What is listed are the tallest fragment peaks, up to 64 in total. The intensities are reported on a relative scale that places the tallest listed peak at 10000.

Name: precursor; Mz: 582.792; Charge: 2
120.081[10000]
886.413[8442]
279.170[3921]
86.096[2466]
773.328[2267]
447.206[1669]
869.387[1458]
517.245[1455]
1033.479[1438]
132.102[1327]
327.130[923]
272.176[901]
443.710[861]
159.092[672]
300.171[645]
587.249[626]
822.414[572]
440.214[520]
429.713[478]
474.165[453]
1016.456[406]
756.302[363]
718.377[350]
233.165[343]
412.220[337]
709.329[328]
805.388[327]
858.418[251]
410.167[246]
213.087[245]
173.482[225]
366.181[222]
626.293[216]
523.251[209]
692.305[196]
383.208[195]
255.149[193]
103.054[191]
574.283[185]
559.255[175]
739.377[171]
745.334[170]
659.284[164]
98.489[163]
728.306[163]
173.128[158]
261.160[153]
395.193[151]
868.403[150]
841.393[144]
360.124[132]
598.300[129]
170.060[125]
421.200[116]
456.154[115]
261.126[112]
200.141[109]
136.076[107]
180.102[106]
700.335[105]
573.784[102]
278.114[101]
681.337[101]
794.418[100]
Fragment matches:
m/z 86.096: imm(L/I)
m/z 120.081: imm(F)
m/z 132.102: y1
m/z 159.092: imm(W)
m/z 213.087: internal-PD
m/z 261.126: internal-IM[+15.9949]
m/z 261.160: y2-H2O
m/z 272.176: a2
m/z 279.170: y2
m/z 300.171: b2
m/z 327.130: internal-PDN
m/z 360.124: internal-M[+15.9949]PD
m/z 383.208: b3-CH4SO
m/z 440.214: internal-PDNI
m/z 447.206: b3
m/z 474.165: internal-M[+15.9949]PDN
m/z 573.784: p-H2O^2
m/z 574.283: p-NH3^2
m/z 659.284: b5
m/z 709.329: b6-CH4SO
m/z 718.377: y6
m/z 745.334: a6
m/z 756.302: b6-NH3
m/z 773.328: b6
m/z 822.414: b7-CH4SO
m/z 858.418: a7
m/z 868.403: b7-H2O
m/z 869.387: b7-NH3
m/z 886.413: b7
m/z 1016.456: b8-NH3
m/z 1033.479: b8
Suggested sequence: WIM[+15.9949]PDNIFL (99%)
Modifications: oxidation on M3
Molecular formula: C56H81N11O14S
Theoretical neutral mass: 1163.5685 Da
Cleavages seen: 6 of 8
Measured neutral mass: 1163.569 Da
Order not shown by the fragments: W1-I2, P4-D5

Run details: The sample was obtained from Homo sapiens. Sample conditions: run type: fraction series; strain: SK-N-MC expressing HLA-A*02:01; material: cells; health: Ewing sarcoma; treatment: interferon gamma; dose: 100 IU/mL; time: 24 h; extract: HLA class I peptides (bb7.2 immunoprecipitation); fraction: 2. Data were acquired on peptides that had not been treated with a protease. Acquisition details: instrument Orbitrap Fusion, fragmentation HCD.